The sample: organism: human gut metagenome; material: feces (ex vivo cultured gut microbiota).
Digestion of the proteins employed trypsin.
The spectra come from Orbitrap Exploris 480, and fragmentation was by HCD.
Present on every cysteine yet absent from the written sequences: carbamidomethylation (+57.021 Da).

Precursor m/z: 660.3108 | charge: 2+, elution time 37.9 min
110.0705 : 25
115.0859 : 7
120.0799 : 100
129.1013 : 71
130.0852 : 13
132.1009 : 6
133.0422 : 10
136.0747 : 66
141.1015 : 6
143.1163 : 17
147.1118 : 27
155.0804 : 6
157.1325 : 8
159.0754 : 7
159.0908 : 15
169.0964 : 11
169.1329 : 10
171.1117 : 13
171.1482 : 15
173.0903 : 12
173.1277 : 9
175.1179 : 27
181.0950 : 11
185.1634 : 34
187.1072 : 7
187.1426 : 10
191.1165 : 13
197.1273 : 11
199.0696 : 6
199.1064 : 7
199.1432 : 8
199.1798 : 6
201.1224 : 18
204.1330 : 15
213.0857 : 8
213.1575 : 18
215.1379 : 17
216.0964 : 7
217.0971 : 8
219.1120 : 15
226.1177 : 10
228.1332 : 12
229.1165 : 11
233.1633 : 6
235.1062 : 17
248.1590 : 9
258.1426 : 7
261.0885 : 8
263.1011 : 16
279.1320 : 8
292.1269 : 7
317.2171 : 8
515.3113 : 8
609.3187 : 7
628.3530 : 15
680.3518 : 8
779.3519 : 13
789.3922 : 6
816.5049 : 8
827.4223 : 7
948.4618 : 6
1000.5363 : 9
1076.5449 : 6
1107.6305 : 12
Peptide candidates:
- FDETFAYELGK, probability 99%
Chemical formula: C62H86N12O20
Matched intensity: 39%
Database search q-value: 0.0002
Precursor neutral mass: 1318.607 Da
Order not shown by the fragments: F1-D2, E3-T4, Y7-E8
Peak labels: [(120.0799, "Imm-F"), (129.1013, "y1-H2O+"), (130.0852, "y1-NH3+"), (136.0747, "Imm-Y"), (147.1118, "y1+"), (187.1072, "y2-NH3+"), (204.1330, "y2+"), (235.1062, "a2+"), (263.1011, "b2+"), (317.2171, "y3+"), (609.3187, "y5+"), (680.3518, "y6+"), (827.4223, "y7+")]